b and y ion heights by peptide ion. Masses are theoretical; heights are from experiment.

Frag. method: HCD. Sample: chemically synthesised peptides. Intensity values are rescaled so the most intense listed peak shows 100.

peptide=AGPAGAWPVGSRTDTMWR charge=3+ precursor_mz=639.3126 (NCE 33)
ion 965.462: 3 <y7>
ion 922.947: 1 <y17++>
ion 894.436: 7 <y16++>
ion 845.910: 53 <y15++>
ion 810.391: 100 <y14++>
ion 809.361: 1 <y6>
ion 781.880: 21 <y13++>
ion 746.362: 44 <y12++>
ion 653.322: 63 <y11++>
ion 611.294: 1 <b7>
ion 604.796: 1 <y10++>
ion 593.286: 16 <y4>
ion 555.261: 4 <y9++>
ion 483.235: 7 <y7++>
ion 425.214: 5 <b6>
ion 361.198: 1 <y2>
ion 354.177: 5 <b5>
ion 297.156: 12 <b4>
ion 226.119: 25 <b3>
ion 175.119: 12 <y1>
ion 129.066: 2 <b2>

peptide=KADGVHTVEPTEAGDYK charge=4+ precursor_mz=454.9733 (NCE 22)
ion 937.474: 7 <b9>
ion 808.431: 4 <b8>
ion 783.352: 3 <y7>
ion 709.363: 2 <b7>
ion 682.304: 46 <y6>
ion 632.812: 38 <b12++>
ion 608.315: 2 <b6>
ion 568.291: 28 <b11++>
ion 557.593: 4 <b16+++>
ion 553.262: 66 <y5>
ion 517.767: 21 <b10++>
ion 482.225: 47 <y4>
ion 471.256: 3 <b5>
ion 469.241: 100 <b9++>
ion 440.706: 4 <y8++>
ion 425.203: 4 <y3>
ion 422.210: 3 <b12+++>
ion 404.719: 9 <b8++>
ion 379.196: 7 <b11+++>
ion 355.185: 2 <b7++>
ion 341.656: 2 <y6++>
ion 315.166: 2 <b3>
ion 313.163: 1 <b9+++>
ion 310.176: 45 <y2>
ion 304.661: 2 <b6++>
ion 277.134: 12 <y5++>
ion 241.616: 1 <y4++>
ion 147.113: 6 <y1>

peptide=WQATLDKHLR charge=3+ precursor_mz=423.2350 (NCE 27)
ion 882.516: 10 <y7>
ion 781.468: 14 <y6>
ion 668.384: 27 <y5>
ion 553.357: 24 <y4>
ion 541.309: 33 <y9++>
ion 477.280: 100 <y8++>
ion 441.761: 33 <y7++>
ion 425.262: 47 <y3>
ion 391.238: 18 <y6++>
ion 334.696: 6 <y5++>
ion 315.145: 12 <b2>
ion 288.203: 16 <y2>
ion 277.182: 20 <y4++>
ion 213.135: 16 <y3++>
ion 175.119: 18 <y1>

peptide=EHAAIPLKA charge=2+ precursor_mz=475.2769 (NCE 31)
ion 732.404: 15 <b7>
ion 683.445: 29 <y7>
ion 619.320: 23 <b6>
ion 612.408: 10 <y6>
ion 541.371: 10 <y5>
ion 522.267: 100 <b5>
ion 430.753: 6 <b8++>
ion 428.287: 77 <y4>
ion 410.756: 16 <y8++>
ion 409.183: 69 <b4>
ion 338.146: 35 <b3>
ion 331.234: 7 <y3>
ion 310.164: 4 <b6++>
ion 267.109: 71 <b2>
ion 218.150: 77 <y2>

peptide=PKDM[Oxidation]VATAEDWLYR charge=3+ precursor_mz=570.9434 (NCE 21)
ion 1124.537: 2 <y9>
ion 1074.477: 19 <b10>
ion 1053.500: 44 <y8>
ion 959.450: 13 <b9>
ion 952.452: 35 <y7>
ion 881.415: 73 <y6>
ion 830.408: 23 <b8>
ion 768.856: 4 <b13++>
ion 759.371: 25 <b7>
ion 752.373: 100 <y5>
ion 743.338: 4 <y12++>
ion 687.324: 16 <b12++>
ion 658.323: 29 <b6>
ion 637.346: 61 <y4>
ion 630.782: 23 <b11++>
ion 587.286: 15 <b5>
ion 562.772: 5 <y9++>
ion 537.742: 73 <b10++>
ion 527.254: 21 <y8++>
ion 488.217: 4 <b4>
ion 480.229: 51 <b9++>
ion 476.730: 17 <y7++>
ion 451.266: 66 <y3>
ion 441.211: 13 <y6++>
ion 415.707: 35 <b8++>
ion 380.189: 18 <b7++>
ion 376.690: 17 <y5++>
ion 338.182: 62 <y2>
ion 329.665: 23 <b6++>
ion 319.176: 16 <y4++>
ion 294.147: 5 <b5++>
ion 226.155: 2 <b2>
ion 175.119: 14 <y1>